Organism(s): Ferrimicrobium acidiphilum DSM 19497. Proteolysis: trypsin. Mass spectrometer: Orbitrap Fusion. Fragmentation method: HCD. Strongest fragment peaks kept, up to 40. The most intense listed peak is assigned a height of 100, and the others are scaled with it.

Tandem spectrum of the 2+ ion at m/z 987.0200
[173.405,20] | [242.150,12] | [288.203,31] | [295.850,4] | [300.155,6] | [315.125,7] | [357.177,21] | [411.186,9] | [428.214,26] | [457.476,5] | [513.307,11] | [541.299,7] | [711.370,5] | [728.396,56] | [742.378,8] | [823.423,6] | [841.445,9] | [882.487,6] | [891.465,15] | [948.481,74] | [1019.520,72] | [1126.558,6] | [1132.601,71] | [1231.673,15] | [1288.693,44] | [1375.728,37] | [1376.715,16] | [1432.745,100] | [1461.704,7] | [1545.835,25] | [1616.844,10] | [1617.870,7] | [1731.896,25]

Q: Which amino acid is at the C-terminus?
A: R (arginine).

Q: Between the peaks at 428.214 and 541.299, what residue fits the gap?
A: A residue mass of 113.084, that of leucine or isoleucine (L/I), matches the observed gap of 113.085.

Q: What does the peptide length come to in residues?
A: It contains 19 residues.

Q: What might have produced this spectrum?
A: IQDALGSGVLAGYPVEDLR
Reliability: very strong, 99%

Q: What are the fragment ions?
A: 288.203 y2, 728.396 y6, 891.465 y7, 948.481 y8, 1019.520 y9, 1132.601 y10, 1231.673 y11, 1288.693 y12, 1375.728 y13, 1432.745 y14, 1545.835 y15, 1731.896 y17, 242.150 b2, 357.177 b3, 428.214 b4, 541.299 b5, 742.378 b8, 841.445 b9, 711.370 y6-17, 411.186 b4-17, 513.307 a5, 300.155 int(DAL)

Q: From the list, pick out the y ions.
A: y2, y6, y7, y8, y9, y10, y11, y12, y13, y14, y15 and y17.

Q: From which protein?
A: Elongation factor G (fusA2, A0A0D8FXL9), residues 547 to 565.

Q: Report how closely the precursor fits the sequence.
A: Against the calculated m/z of 987.0206, the error is -0.6 ppm.